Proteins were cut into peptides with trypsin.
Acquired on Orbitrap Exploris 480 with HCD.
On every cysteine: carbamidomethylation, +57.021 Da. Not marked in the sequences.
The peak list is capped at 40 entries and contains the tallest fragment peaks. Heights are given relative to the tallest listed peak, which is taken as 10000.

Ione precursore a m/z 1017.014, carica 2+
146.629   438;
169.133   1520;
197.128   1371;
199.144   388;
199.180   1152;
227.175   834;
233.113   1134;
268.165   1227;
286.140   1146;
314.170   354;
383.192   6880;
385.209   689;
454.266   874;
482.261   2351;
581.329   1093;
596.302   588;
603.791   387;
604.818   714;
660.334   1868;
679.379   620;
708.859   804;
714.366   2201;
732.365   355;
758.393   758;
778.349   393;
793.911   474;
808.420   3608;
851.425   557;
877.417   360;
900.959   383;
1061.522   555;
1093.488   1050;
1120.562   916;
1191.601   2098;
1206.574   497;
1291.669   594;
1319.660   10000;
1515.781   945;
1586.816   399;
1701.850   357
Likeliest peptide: IITDVHEPSQAQPVADVVD
Probability correct: 99%
Formula: C88H141N23O32
Matched intensity: 89%
Bond coverage: 11 of 18
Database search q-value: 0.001
Observed mass: 2032.013 Da
Residues whose order the peaks leave open: T3-H6, P8-Q10, V18-D19
Fragment matches: internal-PV-CO = 169.133 | internal-PV = 197.128 | internal-VV = 199.144 | a2 = 199.180 | b2 = 227.175 | y2 = 233.113 | internal-PVA = 268.165 | internal-VAD = 286.140 | y3-H2O = 314.170 | internal-PVAD = 383.192 | internal-VADV = 385.209 | internal-PVADV = 482.261 | internal-PVADVV = 581.329 | b11++ = 596.302 | b12++ = 660.334 | b6 = 679.379 | b13++ = 708.859 | y7 = 714.366 | b14++ = 758.393 | b15++ = 793.911 | b7 = 808.420 | b16++ = 851.425 | b17++ = 900.959 | b10 = 1120.562 | b11 = 1191.601 | a12 = 1291.669 | b12 = 1319.660 | b14 = 1515.781 | b15 = 1586.816 | b16 = 1701.850